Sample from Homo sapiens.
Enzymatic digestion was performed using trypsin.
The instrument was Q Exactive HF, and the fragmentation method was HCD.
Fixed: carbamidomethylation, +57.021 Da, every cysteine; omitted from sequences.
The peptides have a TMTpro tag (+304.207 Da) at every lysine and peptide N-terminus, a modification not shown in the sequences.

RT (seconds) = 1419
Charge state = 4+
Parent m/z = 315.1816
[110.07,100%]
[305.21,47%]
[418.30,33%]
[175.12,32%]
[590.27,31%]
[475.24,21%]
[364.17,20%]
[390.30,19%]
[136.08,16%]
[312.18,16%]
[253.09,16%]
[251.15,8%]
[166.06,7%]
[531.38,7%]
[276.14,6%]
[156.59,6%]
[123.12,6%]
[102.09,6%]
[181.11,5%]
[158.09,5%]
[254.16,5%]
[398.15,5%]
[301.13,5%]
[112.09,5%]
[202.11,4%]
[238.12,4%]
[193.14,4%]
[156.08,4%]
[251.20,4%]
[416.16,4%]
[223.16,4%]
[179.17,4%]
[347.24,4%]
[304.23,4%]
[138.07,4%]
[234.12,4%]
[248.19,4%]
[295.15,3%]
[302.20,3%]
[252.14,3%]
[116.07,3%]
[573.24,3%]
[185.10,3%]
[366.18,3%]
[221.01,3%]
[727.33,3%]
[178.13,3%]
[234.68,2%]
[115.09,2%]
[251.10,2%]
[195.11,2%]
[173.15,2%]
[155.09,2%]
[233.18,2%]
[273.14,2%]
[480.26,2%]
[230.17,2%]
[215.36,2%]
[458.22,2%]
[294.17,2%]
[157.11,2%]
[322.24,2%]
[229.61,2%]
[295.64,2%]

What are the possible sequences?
{"LLHDYHR": 0.99}

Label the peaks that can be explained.
y1 (175.12), y2 (312.18), y2++ (156.59), y3 (475.24), y3++ (238.12), y4 (590.27), y4++ (295.64), y5 (727.33), y5++ (364.17), b1 (418.30), b2 (531.38), y1-H2O (157.11), y1-NH3 (158.09), y2-H2O (294.17), y2-NH3 (295.15), y3-NH3 (458.22), y3-NH3++ (229.61), y4-NH3 (573.24), a1 (390.30), int LH-CO (223.16), int LH (251.15), int HD (253.09), int YH-CO (273.14), int YH (301.13), int LHD (366.18), int HDY (416.16), Imm-H (110.07), Imm-R-NH3 (112.09), Imm-Y (136.08), intact tag (305.21)

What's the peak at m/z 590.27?
Assignment for m/z 590.27: y4, i.e. the last 4 residues (DYHR), charge 1+.

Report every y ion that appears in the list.
y1, y2, y3, y4 and y5.